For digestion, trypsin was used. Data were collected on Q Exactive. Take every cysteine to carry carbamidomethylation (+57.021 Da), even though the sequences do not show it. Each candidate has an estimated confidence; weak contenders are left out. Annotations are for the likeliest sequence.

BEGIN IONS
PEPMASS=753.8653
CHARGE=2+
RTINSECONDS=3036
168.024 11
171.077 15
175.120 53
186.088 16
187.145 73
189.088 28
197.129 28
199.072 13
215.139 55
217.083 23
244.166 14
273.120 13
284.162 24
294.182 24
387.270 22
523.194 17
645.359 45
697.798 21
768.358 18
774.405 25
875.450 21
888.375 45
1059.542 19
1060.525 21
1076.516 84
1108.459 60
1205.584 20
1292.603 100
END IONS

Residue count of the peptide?
It has 13 residues.

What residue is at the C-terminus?
R (arginine).

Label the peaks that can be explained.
{"175.120": "y(1) +R", "387.270": "y(3) +LV", "645.359": "y(5) +EE", "774.405": "y(6) +E", "875.450": "y(7) +T", "1076.516": "y(9) +SN", "1292.603": "y(11) +SE", "215.139": "b(2) +LT", "197.129": "b(2)-H2O", "284.162": "b(3)-H2O", "187.145": "a(2)", "171.077": "internal-TS-H2O", "189.088": "internal-TS", "199.072": "internal-SE-H2O", "217.083": "internal-SE"}

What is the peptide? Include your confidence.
{"LTSESNTEEELVR": "99%"}